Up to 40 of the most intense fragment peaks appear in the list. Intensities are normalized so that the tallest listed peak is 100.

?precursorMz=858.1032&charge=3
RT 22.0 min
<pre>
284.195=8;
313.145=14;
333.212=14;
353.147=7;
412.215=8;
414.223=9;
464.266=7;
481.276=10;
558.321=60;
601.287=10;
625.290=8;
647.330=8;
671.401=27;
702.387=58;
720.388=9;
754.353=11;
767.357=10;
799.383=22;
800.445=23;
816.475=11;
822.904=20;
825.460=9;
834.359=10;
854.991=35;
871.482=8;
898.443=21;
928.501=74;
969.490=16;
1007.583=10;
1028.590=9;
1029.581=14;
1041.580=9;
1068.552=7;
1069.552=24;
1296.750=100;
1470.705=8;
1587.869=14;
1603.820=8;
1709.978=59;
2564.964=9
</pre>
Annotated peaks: 333.212 y3+ +SVK | 558.321 y5+ +PQ | 671.401 y6+ +I | 800.445 y7+ +E | 871.482 y8+ +A | 928.501 y9+ +G | 1041.580 y10+ +L | 1603.820 y15+ | 284.195 b3+ +LGL | 799.383 b8+ | 898.443 b9+ +V | 969.490 b10+ +A | 1068.552 b11+ +V | 412.215 int PQSV
Leading candidate: LGLEDDGVVAVYGDQLGAEIPQSVK, 99%
Modifications: none; Formula: C113H182N28O40; Theoretical neutral mass: 2571.3068 Da; Mass error: -7.4 ppm; Matched intensity: 38%; Bonds covered: 12 of 24; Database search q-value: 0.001

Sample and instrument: Source organism: Halobacterium salinarum NRC-1. Conditions of this sample: strain: NRC-1; material: cell envelope extract; extract: cell envelope proteins, tryptic digest. Enzyme: trypsin. Spectrometer: maXis.